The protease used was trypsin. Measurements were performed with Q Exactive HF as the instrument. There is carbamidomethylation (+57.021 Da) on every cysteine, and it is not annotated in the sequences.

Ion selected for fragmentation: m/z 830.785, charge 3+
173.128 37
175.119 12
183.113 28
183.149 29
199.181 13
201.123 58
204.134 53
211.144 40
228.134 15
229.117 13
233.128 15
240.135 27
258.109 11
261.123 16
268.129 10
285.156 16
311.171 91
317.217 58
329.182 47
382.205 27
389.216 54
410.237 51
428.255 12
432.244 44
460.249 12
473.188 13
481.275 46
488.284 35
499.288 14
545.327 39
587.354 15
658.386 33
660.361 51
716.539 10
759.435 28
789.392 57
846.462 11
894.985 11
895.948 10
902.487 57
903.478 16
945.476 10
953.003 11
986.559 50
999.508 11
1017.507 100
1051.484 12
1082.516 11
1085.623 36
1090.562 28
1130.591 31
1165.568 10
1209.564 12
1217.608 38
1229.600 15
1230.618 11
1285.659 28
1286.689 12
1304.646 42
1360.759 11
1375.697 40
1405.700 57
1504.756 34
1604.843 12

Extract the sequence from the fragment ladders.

The neutral mass is 2489.333 Da for the 3+ precursor at m/z 830.785.

y ions in order from the C-terminus, measured from water plus a proton (19.018):
y2 204.134: +185.116 = maybe G + K; order not shown
y3 317.217: +113.083 = L/I
y4 432.244: +115.027 = D
y5 545.327: +113.083 = L/I
y6 660.361: +115.034 = D
y7 789.392: +129.031 = E
y8 902.487: +113.095 = L/I
y9 1017.507: +115.020 = D
y10 1130.591: +113.084 = L/I
y11 1217.608: +87.017 = S
y12 1304.646: +87.038 = S
y13 1405.700: +101.054 = T
y14 1504.756: +99.056 = V
What is left from the last y ion to MH+: 985.58 = residues left unassigned

b ladder as read from the N-terminus, with a proton (1.007) as the base:
b(n) 228.134: +227.127 = maybe A + R, or L/I + N, or Q + V; order not shown
b(n) 329.182: +101.048 = T
b(n) 428.255: +99.073 = V
b(n) 499.288: +71.033 = A
b(n) 986.559: +487.271 = residues left unassigned
b(n) 1085.623: +99.064 = V

These singly charged ions give only part of the sequence: <gap 227.127>TVA<gap 487.271>VTSSLDLEDLDL<gap 185.116>. Mass does not tell L from I, so L stands for either.

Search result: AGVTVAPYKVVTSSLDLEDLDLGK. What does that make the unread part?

227.127 = AGV (calculated 227.127)
487.271 = PYKV (calculated 487.279)
185.116 = GK (calculated 185.116)
Total: 2489.326 Da calculated, 2489.333 Da from the precursor.

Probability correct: 99%
Assigned peaks:
y2: 204.13
y3: 317.22
y4: 432.24
y5: 545.33
y6: 660.36
y7: 789.39
y8: 902.49
y9: 1017.51
y10: 1130.59
y11: 1217.61
y12: 1304.65
y13: 1405.70
y14: 1504.76
b3: 228.13
b4: 329.18
b5: 428.26
b6: 499.29
b10: 986.56
b11: 1085.62
b14: 1360.76
y9-H2O: 999.51
b4-H2O: 311.17
b5-H2O: 410.24
b6-H2O: 481.28
internal VT-CO: 173.13
internal VT-H2O: 183.11
internal VT: 201.12
internal LD: 229.12
internal PY-CO: 233.13
internal PY: 261.12
internal PYK: 389.22
internal DLED: 473.19
internal PYKV: 488.28
internal PYKVV: 587.35